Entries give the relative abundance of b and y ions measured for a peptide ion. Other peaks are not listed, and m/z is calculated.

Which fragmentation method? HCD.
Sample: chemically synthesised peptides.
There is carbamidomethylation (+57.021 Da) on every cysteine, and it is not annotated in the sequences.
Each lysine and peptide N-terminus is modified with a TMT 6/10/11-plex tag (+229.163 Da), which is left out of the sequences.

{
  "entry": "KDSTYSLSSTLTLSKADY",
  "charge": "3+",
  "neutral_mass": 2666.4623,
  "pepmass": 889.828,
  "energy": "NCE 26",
  "ions": [[812.4351, 100, "y5"], [764.9166, 57, "b10²⁺"], [821.4586, 57, "b11²⁺"], [570.8187, 43, "b6²⁺"], [627.3607, 43, "b7²⁺"], [670.8768, 43, "b8²⁺"], [871.9825, 43, "b12²⁺"], [1026.5669, 43, "y7"], [351.7312, 29, "b2²⁺"], [714.3928, 29, "b9²⁺"], [725.4031, 29, "y4"], [925.5192, 29, "y6"], [928.5245, 14, "b13²⁺"]]
}

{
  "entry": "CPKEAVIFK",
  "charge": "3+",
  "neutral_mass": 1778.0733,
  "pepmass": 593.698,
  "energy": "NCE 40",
  "ions": [[695.4471, 100, "y8²⁺"], [390.2009, 99, "b1"], [522.7993, 87, "b5²⁺"], [572.3334, 86, "b6²⁺"], [523.3442, 77, "y2"], [487.2807, 76, "b4²⁺"], [636.4282, 70, "y3"], [376.2757, 67, "y1"], [628.8755, 39, "b7²⁺"], [806.5338, 32, "y5"], [735.4966, 29, "y4"], [935.5764, 23, "y6"], [1044.5912, 18, "b5"], [1143.6597, 18, "b6"], [973.5541, 11, "b4"], [702.4097, 10, "b8²⁺"], [422.7594, 9, "b3²⁺"], [1256.7437, 7, "b7"], [646.9208, 6, "y7²⁺"], [844.5115, 4, "b3"], [1389.8870, 2, "y8"], [1403.8121, 2, "b8"]]
}

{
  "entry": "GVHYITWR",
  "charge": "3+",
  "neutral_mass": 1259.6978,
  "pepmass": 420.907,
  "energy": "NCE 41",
  "ions": [[386.2601, 100, "b2"], [287.1917, 66, "b1"], [175.1190, 62, "y1"], [523.3190, 34, "b3"], [462.2459, 23, "y3"], [575.3300, 21, "y4"], [262.1631, 10, "b3²⁺"], [738.3933, 10, "y5"], [361.1983, 9, "y2"], [686.3823, 2, "b4"]]
}

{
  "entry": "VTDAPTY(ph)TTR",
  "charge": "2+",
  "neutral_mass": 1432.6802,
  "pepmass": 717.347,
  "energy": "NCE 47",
  "ions": [[545.3132, 100, "b3"], [175.1190, 80, "y1"], [616.3503, 47, "b4"], [329.2386, 33, "b1"], [889.3815, 27, "y7"], [276.1666, 16, "y2"], [818.3444, 12, "y6"], [430.2863, 11, "b2"], [377.2143, 10, "y3"], [814.4508, 9, "b6"], [713.4031, 4, "b5"], [620.2440, 3, "y4"], [1105.4562, 3, "y9"], [721.2916, 2, "y5"], [1004.4084, 2, "y8"]]
}

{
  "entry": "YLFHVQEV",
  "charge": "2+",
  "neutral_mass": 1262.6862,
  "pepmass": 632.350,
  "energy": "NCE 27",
  "ions": [[573.8109, 100, "b7²⁺"], [509.2896, 97, "b6²⁺"], [395.7261, 48, "b4²⁺"], [445.2603, 30, "b5²⁺"], [790.4449, 25, "b4"], [889.5134, 23, "b5"], [375.1874, 19, "y3"], [653.3860, 18, "b3"], [118.0863, 5, "y1"], [474.2558, 5, "y4"], [506.3176, 5, "b2"], [611.3148, 4, "y5"], [247.1288, 2, "y2"], [393.2336, 2, "b1"], [758.3832, 1, "y6"]]
}

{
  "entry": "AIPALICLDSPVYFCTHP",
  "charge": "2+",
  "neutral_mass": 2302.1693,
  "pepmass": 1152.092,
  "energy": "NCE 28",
  "ions": [[414.2914, 100, "b2"], [1094.5603, 92, "b17²⁺"], [1196.6910, 40, "b9"], [1283.7230, 36, "b10"], [695.4653, 29, "b5"], [301.2073, 25, "b1"], [808.5494, 23, "b6"], [253.1295, 22, "y2"], [514.2078, 18, "y4"], [1107.4928, 18, "y9"], [1479.8442, 18, "b12"], [1889.8925, 18, "y16"], [661.2762, 15, "y5"], [968.5800, 15, "b7"], [582.3813, 12, "b4"], [824.3396, 11, "y6"]]
}

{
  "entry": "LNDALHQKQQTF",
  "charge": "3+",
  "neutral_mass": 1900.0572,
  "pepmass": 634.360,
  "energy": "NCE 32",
  "ions": [[573.3169, 100, "y7²⁺"], [756.4453, 55, "b5"], [572.3242, 47, "b3"], [447.2558, 37, "b6²⁺"], [511.2850, 35, "b7²⁺"], [643.3613, 35, "b4"], [689.9140, 25, "b8²⁺"], [880.5090, 19, "y5"], [1008.5676, 18, "y6"], [665.3774, 16, "y9²⁺"], [753.9433, 10, "b9²⁺"], [267.1339, 7, "y2"], [893.5042, 7, "b6"], [166.0863, 4, "y1"], [343.2543, 4, "b1"], [1145.6265, 4, "y7"], [523.2511, 3, "y4"], [817.9726, 3, "b10²⁺"], [395.1925, 2, "y3"], [440.7581, 2, "y5²⁺"], [457.2972, 2, "b2"], [504.7874, 2, "y6²⁺"], [629.8589, 2, "y8²⁺"], [779.9124, 2, "y11²⁺"]]
}

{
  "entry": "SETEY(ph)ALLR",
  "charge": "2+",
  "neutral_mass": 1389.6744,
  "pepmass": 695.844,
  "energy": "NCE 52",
  "ions": [[175.1190, 100, "y1"], [676.3351, 86, "b4"], [446.2448, 39, "b2"], [547.2925, 32, "b3"], [317.2022, 26, "b1"], [288.2030, 20, "y2"], [919.3647, 15, "b5"], [472.3242, 7, "y4"], [401.2871, 5, "y3"], [715.3539, 3, "y5"], [990.4019, 3, "b6"]]
}

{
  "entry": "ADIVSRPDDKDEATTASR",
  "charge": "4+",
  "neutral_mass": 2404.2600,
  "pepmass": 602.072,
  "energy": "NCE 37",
  "ions": [[416.2343, 100, "b2"], [767.8810, 77, "y12²⁺"], [529.3184, 73, "b3"], [735.3632, 67, "y7"], [557.6420, 65, "b11³⁺"], [542.3034, 63, "b8²⁺"], [661.8411, 59, "y10²⁺"], [175.1190, 58, "y1"], [604.3276, 49, "y9²⁺"], [744.3900, 43, "b17³⁺"], [664.0182, 42, "y16³⁺"], [436.2636, 40, "b6²⁺"], [599.8169, 40, "b9²⁺"], [628.3867, 36, "b4"], [606.3206, 28, "y6"], [600.6562, 19, "b12³⁺"], [691.7003, 14, "b15³⁺"], [535.2834, 13, "y5"], [719.3546, 13, "y11²⁺"], [301.2073, 11, "b1"], [624.3352, 11, "b13³⁺"], [658.0178, 9, "b14³⁺"], [434.2358, 8, "y4"], [850.3901, 8, "y8"], [333.1881, 6, "y3"], [512.2564, 6, "y12³⁺"], [262.1510, 5, "y2"], [519.2997, 5, "b10³⁺"], [702.3606, 5, "y17³⁺"], [626.3236, 4, "y15³⁺"], [938.9818, 4, "y15²⁺"]]
}

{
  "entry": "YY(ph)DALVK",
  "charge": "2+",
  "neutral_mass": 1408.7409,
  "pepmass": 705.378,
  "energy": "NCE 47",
  "ions": [[751.2902, 100, "b3"], [376.2757, 91, "y1"], [393.2336, 44, "b1"], [822.3273, 37, "b4"], [475.3441, 36, "y2"], [659.4653, 19, "y4"], [935.4113, 14, "b5"], [636.2632, 13, "b2"], [588.4282, 11, "y3"], [1034.4797, 3, "b6"]]
}

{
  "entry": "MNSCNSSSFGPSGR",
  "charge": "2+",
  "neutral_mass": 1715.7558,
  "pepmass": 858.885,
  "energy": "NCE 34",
  "ions": [[361.2107, 100, "b1"], [175.1190, 58, "y1"], [473.2467, 58, "y5"], [475.2536, 57, "b2"], [1097.4553, 44, "b8"], [1356.5597, 42, "y13"], [836.3593, 41, "b5"], [794.3792, 32, "y8"], [1301.5452, 32, "b10"], [1244.5237, 31, "b9"], [416.2252, 30, "y4"], [881.4112, 30, "y9"], [562.2856, 28, "b3"], [620.3151, 28, "y6"], [1010.4233, 28, "b7"], [1242.5167, 28, "y12"], [923.3912, 27, "b6"], [707.3471, 23, "y7"], [1155.4847, 23, "y11"], [722.3163, 22, "b4"], [995.4541, 18, "y10"], [232.1404, 14, "y2"], [319.1725, 7, "y3"], [1542.6515, 7, "b13"]]
}